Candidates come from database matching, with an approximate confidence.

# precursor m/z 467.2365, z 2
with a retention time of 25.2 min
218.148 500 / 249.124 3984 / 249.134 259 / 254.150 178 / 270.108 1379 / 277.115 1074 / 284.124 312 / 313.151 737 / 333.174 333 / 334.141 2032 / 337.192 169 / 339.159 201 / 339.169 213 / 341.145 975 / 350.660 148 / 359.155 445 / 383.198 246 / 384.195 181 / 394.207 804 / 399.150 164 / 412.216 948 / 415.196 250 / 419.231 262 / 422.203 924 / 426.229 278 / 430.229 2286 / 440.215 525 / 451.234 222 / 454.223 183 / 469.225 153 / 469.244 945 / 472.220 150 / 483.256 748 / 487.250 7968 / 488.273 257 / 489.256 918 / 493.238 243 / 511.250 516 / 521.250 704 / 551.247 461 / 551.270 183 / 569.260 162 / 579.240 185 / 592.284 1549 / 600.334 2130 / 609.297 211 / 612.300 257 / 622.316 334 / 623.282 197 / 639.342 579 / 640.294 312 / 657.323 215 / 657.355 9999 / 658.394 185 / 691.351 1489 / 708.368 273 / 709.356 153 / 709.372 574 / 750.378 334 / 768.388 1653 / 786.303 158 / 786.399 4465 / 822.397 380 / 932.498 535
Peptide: FEGLGPDAK
Estimated probability: 0.99
Modified residues: none
Mass error: -2.0 ppm
Backbone bonds with an ion: 7 of 8
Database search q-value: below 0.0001
Taxon: Caulobacter vibrioides
Neutral mass: 932.458 Da
Order taken from the database: A8-K9
Assigned peaks: 657.355 = y7+, 487.250 = y5+, 786.399 = y8+, 249.124 = a2+, 430.229 = y4+, 600.334 = y6+, 334.141 = b3+, 768.388 = y8-H2O+, 270.108 = internal GPD, 277.115 = b2+, 341.145 = internal GPDA, 412.216 = y4-H2O+, 469.244 = y5-H2O+, 639.342 = y7-H2O+, 218.148 = y2+, 333.174 = y3+, 284.124 = internal PDA

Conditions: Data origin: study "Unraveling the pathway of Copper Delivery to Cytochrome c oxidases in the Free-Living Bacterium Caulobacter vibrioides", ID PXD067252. The sample under study is from Caulobacter vibrioides NA1000. Experimental condition: strain: NA1000; material: whole cells. The protease used was trypsin. MS instrument: timsTOF Pro.